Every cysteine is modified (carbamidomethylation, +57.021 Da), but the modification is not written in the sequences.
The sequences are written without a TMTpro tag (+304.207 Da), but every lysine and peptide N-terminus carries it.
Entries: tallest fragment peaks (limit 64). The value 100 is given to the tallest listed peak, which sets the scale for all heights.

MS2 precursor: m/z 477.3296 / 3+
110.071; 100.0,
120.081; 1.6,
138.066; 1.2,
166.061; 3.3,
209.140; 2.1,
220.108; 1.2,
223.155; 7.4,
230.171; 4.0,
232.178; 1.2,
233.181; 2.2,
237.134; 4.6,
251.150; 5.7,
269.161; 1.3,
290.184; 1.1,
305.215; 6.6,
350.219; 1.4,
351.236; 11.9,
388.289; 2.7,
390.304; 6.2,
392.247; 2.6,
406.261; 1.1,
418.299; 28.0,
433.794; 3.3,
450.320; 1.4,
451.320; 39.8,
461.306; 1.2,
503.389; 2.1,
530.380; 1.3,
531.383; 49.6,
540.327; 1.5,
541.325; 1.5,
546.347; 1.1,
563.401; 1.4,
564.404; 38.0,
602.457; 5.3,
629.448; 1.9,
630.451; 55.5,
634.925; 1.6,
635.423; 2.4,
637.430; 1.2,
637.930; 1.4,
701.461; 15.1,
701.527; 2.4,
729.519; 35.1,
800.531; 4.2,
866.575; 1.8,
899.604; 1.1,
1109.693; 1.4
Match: ILVVHLK
Match probability: 99%
Alternatives: none
PTMs: only the fixed ones
Share of listed intensity explained: 91%
Bonds covered: 6 of 6
Source protein: Ubiquitin carboxyl-terminal hydrolase 4 (USP4, Q13107)
Protein positions: 820-826
Organism: Homo sapiens
Observed mass: 1428.967 Da
Explained peaks: 110.07 (immonium H), 630.45 (b3), 531.38 (b2), 451.32 (y1), 564.40 (y2), 729.52 (b4), 418.30 (b1), 701.46 (y3), 351.24 (y3++), 223.16 (HL-CO internal), 305.22 (cleaved tag), 390.30 (a1), 251.15 (HL internal), 602.46 (a3), 237.13 (VH internal), 800.53 (y4), 433.79 (b5++), 701.53 (a4), 503.39 (a2), 209.14 (VH-CO internal), 866.58 (b5), 350.22 (VHL internal), 899.60 (y5)

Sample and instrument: Material from Homo sapiens was analysed. Experimental condition: material: cells. For digestion, trypsin was used. Precursor fragmentation: HCD.